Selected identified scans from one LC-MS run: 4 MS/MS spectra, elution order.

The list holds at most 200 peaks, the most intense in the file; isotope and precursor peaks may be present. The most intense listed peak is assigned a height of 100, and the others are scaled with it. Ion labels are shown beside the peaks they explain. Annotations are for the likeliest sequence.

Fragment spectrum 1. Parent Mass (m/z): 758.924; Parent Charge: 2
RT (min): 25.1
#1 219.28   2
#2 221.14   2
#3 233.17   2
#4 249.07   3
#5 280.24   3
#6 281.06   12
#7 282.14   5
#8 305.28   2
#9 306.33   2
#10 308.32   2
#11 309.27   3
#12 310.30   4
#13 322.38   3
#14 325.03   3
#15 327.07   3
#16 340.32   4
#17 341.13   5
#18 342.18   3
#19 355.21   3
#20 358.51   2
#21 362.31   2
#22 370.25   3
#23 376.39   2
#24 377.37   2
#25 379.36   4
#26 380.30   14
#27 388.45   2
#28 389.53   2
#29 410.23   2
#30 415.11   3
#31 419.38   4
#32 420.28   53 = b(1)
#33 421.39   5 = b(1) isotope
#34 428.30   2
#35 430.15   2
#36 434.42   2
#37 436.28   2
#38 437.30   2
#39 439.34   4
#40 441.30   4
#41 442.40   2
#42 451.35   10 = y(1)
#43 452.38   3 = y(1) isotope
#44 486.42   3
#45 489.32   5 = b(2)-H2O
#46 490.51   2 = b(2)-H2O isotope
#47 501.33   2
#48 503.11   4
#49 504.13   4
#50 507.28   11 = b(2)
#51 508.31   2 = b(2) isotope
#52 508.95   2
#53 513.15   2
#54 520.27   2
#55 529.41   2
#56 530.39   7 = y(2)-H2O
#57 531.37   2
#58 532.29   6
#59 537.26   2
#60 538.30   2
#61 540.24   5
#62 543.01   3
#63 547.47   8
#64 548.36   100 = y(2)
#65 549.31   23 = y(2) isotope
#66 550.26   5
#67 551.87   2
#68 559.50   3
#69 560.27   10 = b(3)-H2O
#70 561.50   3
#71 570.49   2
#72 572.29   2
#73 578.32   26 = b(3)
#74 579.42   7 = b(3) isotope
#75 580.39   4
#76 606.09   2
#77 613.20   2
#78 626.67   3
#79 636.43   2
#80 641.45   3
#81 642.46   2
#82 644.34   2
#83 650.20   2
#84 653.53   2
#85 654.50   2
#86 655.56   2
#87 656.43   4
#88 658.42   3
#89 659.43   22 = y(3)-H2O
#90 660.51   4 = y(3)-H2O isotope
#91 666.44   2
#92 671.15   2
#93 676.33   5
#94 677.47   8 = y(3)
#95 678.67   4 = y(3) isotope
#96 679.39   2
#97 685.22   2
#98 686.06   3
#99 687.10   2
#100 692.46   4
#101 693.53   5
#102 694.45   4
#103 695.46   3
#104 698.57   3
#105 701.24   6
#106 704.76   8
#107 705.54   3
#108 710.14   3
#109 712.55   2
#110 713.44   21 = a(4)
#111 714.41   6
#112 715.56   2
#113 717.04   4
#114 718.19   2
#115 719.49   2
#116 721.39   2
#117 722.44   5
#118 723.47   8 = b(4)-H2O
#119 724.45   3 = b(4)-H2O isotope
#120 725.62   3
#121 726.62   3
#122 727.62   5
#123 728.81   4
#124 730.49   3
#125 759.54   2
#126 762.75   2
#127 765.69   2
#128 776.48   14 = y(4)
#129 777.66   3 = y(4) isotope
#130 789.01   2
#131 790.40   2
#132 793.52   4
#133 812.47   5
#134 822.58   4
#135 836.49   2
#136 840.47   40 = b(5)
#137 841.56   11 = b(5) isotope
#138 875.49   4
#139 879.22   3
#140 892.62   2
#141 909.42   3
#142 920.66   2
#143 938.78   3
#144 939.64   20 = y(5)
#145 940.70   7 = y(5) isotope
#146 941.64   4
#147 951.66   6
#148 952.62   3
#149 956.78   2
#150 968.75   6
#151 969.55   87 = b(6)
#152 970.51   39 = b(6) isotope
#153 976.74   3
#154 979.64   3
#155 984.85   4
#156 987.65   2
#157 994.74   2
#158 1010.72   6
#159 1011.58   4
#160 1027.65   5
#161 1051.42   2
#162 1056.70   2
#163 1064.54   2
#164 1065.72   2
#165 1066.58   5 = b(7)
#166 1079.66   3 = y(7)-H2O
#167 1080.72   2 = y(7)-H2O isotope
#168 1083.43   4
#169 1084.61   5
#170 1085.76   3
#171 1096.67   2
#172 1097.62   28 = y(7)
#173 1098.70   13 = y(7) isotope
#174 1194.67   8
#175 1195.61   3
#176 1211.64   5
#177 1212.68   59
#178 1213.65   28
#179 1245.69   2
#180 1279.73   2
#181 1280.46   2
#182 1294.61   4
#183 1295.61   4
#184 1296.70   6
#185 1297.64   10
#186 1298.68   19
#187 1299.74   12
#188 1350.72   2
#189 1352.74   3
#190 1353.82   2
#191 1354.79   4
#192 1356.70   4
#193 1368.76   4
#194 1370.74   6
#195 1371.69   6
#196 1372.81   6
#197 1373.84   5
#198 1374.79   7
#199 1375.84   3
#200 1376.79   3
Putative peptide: [iTRAQ8plex]-DSAYVEPK[iTRAQ8plex] (0.99)
Chemical formula: C54[13C]14H109N15[15N]2O21
Protein: Voltage-dependent L-type calcium channel subunit beta-2 (Cacnb2, Q8VGC3)
Precursor neutral mass: 1515.833 Da

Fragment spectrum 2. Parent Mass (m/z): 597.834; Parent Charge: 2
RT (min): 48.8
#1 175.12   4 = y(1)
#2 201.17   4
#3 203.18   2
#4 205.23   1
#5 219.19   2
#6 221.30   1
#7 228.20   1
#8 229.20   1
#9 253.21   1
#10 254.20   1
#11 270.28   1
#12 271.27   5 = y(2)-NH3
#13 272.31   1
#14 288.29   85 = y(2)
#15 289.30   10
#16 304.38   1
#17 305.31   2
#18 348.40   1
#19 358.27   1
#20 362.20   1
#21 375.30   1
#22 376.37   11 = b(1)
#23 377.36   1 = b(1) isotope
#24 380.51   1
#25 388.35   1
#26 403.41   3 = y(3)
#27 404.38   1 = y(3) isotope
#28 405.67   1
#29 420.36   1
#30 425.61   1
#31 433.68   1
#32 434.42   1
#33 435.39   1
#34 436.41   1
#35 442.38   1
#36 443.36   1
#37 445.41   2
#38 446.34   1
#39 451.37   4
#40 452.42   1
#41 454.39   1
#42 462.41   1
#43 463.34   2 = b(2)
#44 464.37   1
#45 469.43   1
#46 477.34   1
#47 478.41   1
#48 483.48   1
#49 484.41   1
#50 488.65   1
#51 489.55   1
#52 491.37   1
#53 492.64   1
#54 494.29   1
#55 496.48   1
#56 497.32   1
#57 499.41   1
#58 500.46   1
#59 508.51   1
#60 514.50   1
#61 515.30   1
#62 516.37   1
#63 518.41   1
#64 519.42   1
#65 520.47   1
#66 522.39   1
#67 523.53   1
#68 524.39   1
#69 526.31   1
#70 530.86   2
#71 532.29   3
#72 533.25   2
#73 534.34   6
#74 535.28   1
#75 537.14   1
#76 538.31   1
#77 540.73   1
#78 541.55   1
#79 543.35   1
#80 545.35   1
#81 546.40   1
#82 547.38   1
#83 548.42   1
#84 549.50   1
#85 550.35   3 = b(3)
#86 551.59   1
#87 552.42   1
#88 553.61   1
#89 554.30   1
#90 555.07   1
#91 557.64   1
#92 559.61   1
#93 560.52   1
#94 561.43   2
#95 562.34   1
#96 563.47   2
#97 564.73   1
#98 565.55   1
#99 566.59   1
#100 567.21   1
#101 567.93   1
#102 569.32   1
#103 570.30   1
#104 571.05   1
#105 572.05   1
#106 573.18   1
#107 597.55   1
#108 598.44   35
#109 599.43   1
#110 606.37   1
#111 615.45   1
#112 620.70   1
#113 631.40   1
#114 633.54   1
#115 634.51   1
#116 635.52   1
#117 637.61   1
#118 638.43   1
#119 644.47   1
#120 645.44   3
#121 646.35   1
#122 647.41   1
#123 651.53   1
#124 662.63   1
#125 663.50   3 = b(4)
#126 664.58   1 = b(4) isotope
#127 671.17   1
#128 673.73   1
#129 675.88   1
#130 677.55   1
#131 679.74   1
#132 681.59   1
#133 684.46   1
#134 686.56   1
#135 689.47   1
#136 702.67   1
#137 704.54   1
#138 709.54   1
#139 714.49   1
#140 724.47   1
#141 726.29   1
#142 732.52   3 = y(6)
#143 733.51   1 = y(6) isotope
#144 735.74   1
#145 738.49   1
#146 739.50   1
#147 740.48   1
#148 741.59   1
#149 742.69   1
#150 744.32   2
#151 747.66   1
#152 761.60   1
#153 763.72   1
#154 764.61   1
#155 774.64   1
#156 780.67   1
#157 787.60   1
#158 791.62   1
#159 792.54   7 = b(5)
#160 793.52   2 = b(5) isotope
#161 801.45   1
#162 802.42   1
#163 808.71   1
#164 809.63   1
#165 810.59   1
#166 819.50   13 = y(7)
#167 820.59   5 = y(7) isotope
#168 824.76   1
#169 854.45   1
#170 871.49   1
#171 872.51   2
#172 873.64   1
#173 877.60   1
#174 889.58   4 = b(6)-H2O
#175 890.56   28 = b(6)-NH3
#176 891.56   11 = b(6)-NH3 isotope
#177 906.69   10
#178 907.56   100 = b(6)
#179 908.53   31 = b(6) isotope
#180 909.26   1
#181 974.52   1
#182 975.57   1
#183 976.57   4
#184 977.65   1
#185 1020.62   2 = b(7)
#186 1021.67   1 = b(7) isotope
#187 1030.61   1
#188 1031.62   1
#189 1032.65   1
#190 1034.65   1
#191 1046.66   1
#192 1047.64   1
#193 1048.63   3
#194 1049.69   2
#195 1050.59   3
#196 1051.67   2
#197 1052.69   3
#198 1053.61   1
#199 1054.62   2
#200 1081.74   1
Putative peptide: [iTRAQ8plex]-ASSLEDLR (0.99)
Chemical formula: C43[13C]7H87N14[15N]O18
Protein: 28S rRNA (cytosine-C(5))-methyltransferase (Nsun5, A6J0D2)
Precursor neutral mass: 1193.653 Da

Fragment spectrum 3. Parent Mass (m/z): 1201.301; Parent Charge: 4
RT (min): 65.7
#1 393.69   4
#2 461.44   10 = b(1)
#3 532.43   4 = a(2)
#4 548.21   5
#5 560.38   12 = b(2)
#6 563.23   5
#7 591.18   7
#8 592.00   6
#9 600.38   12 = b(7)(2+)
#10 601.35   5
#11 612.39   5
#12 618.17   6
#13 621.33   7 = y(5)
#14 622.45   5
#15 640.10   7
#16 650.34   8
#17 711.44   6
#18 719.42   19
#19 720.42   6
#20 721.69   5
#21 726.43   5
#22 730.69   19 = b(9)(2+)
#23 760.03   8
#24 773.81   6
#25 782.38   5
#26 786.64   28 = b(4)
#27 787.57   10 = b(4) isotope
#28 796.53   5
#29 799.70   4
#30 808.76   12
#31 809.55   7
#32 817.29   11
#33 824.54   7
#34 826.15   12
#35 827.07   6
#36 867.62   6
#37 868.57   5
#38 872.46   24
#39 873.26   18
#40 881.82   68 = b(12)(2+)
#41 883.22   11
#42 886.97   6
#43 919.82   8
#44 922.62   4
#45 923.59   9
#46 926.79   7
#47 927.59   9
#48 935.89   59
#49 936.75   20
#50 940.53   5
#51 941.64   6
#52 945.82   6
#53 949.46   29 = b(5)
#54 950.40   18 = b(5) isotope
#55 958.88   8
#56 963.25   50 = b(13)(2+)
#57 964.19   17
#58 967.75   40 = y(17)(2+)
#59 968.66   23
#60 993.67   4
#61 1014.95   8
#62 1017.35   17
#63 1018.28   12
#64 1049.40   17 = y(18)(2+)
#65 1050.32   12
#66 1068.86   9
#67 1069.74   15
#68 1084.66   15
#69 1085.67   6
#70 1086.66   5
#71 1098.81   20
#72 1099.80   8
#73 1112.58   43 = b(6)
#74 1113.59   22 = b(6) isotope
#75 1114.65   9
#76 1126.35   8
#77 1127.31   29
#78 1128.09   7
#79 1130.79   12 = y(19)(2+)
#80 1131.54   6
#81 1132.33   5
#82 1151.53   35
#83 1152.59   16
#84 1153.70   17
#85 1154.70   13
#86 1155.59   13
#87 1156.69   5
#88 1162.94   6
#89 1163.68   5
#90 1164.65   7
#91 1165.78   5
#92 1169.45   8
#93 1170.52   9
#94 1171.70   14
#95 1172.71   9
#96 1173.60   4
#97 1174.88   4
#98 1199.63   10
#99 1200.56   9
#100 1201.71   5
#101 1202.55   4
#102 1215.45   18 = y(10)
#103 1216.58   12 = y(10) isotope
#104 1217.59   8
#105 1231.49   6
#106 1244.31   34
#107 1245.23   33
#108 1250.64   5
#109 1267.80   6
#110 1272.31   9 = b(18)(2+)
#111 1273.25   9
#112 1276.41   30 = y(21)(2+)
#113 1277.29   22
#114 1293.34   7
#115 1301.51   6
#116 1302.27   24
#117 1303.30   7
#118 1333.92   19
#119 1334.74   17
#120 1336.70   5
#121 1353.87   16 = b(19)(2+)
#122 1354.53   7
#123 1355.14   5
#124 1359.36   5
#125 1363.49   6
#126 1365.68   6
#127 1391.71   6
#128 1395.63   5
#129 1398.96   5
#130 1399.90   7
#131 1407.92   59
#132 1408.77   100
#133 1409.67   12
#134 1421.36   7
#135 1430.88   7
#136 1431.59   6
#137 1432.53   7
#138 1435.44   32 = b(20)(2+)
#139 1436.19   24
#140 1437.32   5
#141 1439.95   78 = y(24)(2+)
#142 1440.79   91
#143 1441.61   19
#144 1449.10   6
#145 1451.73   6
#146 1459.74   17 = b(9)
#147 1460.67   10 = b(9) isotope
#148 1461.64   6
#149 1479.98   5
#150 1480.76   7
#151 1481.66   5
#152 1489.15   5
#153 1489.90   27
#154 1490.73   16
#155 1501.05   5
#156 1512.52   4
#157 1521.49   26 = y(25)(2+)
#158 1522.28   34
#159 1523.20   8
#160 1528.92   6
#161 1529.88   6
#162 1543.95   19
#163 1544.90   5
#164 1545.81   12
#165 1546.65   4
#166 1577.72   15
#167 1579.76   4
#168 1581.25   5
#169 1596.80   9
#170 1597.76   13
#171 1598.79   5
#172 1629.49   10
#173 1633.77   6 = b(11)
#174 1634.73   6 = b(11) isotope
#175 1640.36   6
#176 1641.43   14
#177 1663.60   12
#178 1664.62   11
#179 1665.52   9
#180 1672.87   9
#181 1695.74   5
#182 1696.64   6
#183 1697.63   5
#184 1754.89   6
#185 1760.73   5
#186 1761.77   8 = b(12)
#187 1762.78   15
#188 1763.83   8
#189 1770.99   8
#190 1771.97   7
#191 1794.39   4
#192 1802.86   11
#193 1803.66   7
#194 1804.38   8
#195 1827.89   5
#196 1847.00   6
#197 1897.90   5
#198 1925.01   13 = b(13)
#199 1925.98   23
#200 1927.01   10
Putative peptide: [iTRAQ8plex]-RVPEYYSPYSSQYPDDYQYYPPGVRPDSIC[Carbamidomethyl]SM[Oxidation]PAYDR (0.99)
Chemical formula: C209[13C]7H305N52[15N]O68S2
Protein: Pleckstrin homology domain containing A6 (Plekha6, A0A8I6AI30)
Precursor neutral mass: 4801.175 Da

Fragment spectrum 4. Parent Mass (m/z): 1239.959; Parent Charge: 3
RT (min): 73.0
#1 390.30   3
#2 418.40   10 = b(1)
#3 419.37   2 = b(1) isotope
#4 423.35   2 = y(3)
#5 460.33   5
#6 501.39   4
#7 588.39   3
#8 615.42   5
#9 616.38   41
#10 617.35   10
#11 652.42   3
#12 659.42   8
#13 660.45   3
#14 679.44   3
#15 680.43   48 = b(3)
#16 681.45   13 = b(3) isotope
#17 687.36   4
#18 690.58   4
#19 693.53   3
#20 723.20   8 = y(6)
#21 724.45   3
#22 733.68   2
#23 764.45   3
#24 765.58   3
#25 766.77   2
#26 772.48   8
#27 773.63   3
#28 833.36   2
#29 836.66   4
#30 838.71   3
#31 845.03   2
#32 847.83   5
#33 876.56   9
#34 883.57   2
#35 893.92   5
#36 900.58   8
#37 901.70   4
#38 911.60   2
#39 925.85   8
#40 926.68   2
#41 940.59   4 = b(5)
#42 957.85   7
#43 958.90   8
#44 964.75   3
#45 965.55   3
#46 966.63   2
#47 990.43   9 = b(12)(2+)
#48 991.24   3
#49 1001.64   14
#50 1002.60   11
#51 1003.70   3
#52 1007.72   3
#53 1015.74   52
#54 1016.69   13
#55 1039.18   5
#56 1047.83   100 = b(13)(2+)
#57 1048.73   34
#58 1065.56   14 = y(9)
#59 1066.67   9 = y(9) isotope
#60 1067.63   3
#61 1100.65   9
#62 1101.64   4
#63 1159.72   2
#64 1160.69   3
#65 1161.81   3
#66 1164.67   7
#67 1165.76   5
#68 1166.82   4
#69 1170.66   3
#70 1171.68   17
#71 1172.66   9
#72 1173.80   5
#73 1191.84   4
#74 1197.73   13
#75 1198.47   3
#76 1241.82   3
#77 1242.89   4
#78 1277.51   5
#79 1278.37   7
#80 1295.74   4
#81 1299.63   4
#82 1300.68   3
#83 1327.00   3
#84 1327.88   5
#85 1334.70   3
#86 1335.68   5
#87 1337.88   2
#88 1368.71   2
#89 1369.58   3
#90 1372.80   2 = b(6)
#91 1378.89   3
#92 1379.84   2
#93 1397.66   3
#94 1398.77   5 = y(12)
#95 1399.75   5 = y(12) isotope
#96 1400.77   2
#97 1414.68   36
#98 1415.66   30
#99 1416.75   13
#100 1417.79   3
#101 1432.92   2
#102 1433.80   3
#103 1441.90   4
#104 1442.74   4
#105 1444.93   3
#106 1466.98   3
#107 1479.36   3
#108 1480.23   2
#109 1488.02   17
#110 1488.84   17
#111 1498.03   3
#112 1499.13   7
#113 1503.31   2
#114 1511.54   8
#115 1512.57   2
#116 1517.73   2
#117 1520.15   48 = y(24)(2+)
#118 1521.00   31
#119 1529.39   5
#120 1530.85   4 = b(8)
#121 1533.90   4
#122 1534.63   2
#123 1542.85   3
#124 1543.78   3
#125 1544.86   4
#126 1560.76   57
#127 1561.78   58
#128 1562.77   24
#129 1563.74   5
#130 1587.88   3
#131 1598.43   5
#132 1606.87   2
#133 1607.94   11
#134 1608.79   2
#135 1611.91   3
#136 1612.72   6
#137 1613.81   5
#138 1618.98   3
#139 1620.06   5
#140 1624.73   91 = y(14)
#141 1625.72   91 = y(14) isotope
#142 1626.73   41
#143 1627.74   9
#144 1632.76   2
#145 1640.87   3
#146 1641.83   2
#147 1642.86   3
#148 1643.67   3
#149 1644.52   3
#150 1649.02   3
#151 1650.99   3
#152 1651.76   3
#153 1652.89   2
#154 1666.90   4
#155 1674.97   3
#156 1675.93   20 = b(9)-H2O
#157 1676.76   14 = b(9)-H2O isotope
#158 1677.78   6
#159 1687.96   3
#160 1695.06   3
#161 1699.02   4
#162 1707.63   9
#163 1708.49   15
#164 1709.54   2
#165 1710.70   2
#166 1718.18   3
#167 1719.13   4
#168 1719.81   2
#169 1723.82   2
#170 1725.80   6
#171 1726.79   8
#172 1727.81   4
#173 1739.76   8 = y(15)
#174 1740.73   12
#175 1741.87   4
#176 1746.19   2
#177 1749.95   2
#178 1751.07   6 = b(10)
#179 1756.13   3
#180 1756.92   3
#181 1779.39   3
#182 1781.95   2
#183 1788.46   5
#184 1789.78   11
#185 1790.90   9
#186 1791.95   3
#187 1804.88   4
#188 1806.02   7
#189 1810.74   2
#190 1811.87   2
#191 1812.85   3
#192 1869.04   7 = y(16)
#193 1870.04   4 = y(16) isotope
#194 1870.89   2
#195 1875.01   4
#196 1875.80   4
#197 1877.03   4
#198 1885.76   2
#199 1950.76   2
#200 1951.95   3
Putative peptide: [iTRAQ8plex]-IM[Oxidation]DPYK[iTRAQ8plex]ASYGVEDPEYAVTQLAQTTM[Oxidation]R (0.99)
Chemical formula: C149[13C]14H257N39[15N]2O53S2
Protein: Stomatin-like protein 2, mitochondrial (Stoml2, Q4FZT0)
Precursor neutral mass: 3716.855 Da

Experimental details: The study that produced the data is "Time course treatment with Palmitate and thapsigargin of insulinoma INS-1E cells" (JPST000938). Species of origin: Rattus rattus. Experimental condition: material: INS-1E insulinoma cells; strain: INS-1E. The sample was digested using trypsin. Fragmentation was carried out by CID, with LTQ Orbitrap Velos as the instrument. The fragment scans are low resolution (about ±0.5 m/z).